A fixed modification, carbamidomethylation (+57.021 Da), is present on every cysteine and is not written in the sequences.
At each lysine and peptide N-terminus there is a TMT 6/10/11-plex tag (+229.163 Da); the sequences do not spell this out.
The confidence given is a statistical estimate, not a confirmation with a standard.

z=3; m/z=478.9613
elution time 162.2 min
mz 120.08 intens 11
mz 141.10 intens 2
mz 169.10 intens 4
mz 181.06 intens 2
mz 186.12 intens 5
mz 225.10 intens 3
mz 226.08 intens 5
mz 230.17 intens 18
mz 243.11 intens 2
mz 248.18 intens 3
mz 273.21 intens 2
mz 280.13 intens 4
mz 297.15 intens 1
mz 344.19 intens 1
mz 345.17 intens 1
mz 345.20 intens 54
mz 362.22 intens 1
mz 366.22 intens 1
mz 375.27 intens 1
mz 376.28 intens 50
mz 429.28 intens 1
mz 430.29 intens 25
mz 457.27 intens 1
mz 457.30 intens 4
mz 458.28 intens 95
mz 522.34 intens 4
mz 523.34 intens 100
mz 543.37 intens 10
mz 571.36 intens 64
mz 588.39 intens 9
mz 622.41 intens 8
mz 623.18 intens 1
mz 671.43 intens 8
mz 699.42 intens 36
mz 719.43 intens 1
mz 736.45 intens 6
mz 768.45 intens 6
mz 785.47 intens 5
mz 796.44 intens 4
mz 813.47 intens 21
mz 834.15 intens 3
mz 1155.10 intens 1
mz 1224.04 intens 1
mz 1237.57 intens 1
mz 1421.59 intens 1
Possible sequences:
- DILQNVFK [99%]
PTMs: only the fixed ones
Formula: C61[13C]8H113N13[15N]2O17
Calculated monoisotopic mass: 1433.8648 Da
Error: -1.9 ppm
Cleavages seen: 7 of 7
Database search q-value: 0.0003
Protein's organism: Homo sapiens
Order taken from the database: none
What each peak is:
- y2, 523.34
- b2, 458.28
- b3, 571.36
- b1, 345.20
- y1, 376.28
- b4, 699.42
- a2, 430.29
- b5, 813.47
- intact tag, 230.17
- imm. F, 120.08
- a3, 543.37
- y3, 622.41
- a4, 671.43
- y4, 736.45
- a5, 785.47
- b5-NH3, 796.44
- internal QN, 243.11
- y4-NH3, 719.43

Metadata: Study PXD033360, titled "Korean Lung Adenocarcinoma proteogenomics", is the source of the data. Species of origin: Homo sapiens. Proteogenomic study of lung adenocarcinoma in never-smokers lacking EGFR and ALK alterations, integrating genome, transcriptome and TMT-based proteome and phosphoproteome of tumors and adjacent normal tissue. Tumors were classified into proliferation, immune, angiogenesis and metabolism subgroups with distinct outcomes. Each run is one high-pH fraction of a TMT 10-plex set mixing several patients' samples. Recorded for this sample: material: lung tissue; clinical group: never-smoker lung adenocarcinoma without EGFR or ALK alteration; extract: tryptic peptides, high-pH reversed-phase fraction, global proteome; fraction: 21. Digest: trypsin. MS/MS on Q Exactive, fragmentation by HCD.